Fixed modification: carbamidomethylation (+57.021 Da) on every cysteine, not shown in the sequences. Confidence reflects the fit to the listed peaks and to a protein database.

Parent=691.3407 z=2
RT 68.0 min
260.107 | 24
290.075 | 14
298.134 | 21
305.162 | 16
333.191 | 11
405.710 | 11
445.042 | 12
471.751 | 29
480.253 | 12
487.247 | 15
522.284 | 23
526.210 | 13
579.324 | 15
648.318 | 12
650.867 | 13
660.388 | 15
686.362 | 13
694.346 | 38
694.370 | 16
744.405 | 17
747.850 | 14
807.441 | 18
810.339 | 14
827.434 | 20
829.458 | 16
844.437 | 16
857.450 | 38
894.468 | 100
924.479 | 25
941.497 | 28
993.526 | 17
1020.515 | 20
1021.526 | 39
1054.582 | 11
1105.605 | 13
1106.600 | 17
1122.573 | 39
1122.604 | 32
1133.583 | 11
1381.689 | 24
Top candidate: VCEVSLDVFGTR - firm
PTMs: only the fixed ones | Chemical formula: C59H96N16O20S | Calculated mass: 1380.6708 Da | Error: -2.8 ppm | Intensity explained: 32% | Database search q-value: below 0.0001 | Precursor neutral mass: 1380.667 Da
Matched peaks: b2 (260.107), y3 (333.191), y4 (480.253), y5 (579.324), y6 (694.346), y7 (807.441), y8 (894.468), y9 (993.526), y10 (1122.573)

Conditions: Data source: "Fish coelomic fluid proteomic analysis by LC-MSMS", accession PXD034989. The proteins were cleaved with trypsin. Recorded on timsTOF Pro.